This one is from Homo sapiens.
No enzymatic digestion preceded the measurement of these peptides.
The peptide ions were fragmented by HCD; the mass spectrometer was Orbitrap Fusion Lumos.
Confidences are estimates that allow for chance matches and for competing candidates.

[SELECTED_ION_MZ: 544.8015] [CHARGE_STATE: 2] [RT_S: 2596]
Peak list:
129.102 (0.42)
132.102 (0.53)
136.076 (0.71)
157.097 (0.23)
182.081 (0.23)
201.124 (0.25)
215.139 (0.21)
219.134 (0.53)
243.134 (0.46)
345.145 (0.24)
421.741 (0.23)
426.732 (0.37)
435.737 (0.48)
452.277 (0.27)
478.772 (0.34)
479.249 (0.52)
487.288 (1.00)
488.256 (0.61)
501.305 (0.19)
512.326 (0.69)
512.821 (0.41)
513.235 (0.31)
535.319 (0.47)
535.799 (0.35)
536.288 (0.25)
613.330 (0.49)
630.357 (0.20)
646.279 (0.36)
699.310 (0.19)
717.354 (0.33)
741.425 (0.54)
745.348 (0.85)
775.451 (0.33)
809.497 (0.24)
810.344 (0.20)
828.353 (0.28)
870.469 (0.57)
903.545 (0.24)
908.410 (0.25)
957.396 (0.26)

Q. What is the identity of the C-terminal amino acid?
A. It is leucine or isoleucine (L/I).

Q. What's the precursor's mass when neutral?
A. A neutral mass of 1087.588 Da follows from (m/z − 1.00728) × 2.

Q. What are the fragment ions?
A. 132.102 y1+ +L, 219.134 y2+ +S, 487.288 y8++, 613.330 b5+, 741.425 b6+ +K, 870.469 b7+ +E, 435.737 b7++, 479.249 b8++ +S, 421.741 y7-H2O++, 478.772 y8-NH3++, 426.732 b7-H2O++, 201.124 a2+, 535.799 parent-H2O++, 536.288 parent-NH3++

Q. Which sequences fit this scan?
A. DLRVEKESL
Estimated confidence: firm, 99%
Close rivals: nothing close

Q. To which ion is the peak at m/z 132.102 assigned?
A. The signal at m/z 132.102 corresponds to y1+, namely the last residue (L), charge 1+.

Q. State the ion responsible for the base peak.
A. m/z 487.288 is labelled y8++, which refers to the last 8 residues (LRVEKESL), charge 2+.